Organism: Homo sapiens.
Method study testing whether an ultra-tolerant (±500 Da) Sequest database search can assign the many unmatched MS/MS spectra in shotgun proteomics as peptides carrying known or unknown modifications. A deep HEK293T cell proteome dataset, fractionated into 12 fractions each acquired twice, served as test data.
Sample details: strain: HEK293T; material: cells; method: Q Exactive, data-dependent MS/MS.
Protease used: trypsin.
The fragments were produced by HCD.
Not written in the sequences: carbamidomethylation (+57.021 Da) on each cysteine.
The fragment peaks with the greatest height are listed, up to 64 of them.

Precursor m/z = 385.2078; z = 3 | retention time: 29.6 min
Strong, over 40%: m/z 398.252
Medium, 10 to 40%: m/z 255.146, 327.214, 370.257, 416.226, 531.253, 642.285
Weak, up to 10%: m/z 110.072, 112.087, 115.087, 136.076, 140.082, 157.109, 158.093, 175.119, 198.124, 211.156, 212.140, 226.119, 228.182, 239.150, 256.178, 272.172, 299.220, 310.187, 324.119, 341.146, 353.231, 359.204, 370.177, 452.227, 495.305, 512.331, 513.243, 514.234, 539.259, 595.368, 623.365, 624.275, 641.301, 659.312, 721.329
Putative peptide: RVAAPQDGSPR, confident, 99%
PTMs: none
Chemical formula: C47H80N18O16
Precursor error: +1.4 ppm
Protein: Steroid receptor RNA activator 1 (SRA1, Q9HD15)
Residues whose order the peaks leave open: R1-V2
Ion assignments:
112.087 Imm-R-NH3
157.109 y1-H2O+
158.093 y1-NH3+
175.119 y1+
198.124 PQ-CO internal
226.119 PQ internal
228.182 a2+
239.150 b2-NH3+
255.146 y2-NH3+
256.178 b2+
272.172 y2+
299.220 a3+
310.187 b3-NH3+
327.214 b3+
341.146 PQD internal
359.204 y3+
370.177 y7-NH3++
370.257 a4+
398.252 b4+
416.226 y4+
495.305 b5+
513.243 y5-H2O+
531.253 y5+
595.368 a6+
623.365 b6+
641.301 y6-H2O+
642.285 y6-NH3+
659.312 y6+